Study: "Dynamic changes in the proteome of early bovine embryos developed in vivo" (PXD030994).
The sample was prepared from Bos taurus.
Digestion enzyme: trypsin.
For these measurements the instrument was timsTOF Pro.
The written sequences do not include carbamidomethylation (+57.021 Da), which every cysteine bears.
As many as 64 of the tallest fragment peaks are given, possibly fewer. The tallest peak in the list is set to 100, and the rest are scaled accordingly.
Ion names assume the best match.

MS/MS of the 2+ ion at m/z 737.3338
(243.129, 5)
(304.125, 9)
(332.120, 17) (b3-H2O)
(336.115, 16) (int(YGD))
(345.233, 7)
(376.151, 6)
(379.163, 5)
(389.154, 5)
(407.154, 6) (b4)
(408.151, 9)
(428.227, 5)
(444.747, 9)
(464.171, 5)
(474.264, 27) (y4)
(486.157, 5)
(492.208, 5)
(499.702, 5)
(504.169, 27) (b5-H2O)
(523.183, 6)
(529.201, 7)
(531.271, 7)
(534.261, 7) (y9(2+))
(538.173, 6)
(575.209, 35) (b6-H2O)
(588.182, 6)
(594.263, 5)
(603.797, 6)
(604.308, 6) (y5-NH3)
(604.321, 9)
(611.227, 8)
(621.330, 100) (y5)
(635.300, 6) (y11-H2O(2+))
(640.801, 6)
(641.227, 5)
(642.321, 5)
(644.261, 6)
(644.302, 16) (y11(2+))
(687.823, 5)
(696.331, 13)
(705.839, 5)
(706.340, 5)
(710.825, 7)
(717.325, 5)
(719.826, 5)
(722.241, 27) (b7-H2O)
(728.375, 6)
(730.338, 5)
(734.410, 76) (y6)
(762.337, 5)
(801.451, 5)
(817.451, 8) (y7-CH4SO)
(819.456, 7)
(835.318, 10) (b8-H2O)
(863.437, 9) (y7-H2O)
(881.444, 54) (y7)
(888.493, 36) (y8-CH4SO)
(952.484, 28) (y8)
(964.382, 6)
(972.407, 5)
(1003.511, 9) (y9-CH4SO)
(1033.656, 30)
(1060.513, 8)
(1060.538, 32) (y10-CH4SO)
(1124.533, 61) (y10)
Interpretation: EGYGDAM[Oxidation]LFEGLR, almost certain, 99%
Modifications: oxidation on M7
Calculated mass: 1472.6606 Da
Bond coverage: 8 of 12
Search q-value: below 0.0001
Organism: Bos taurus
Precursor neutral mass: 1472.653 Da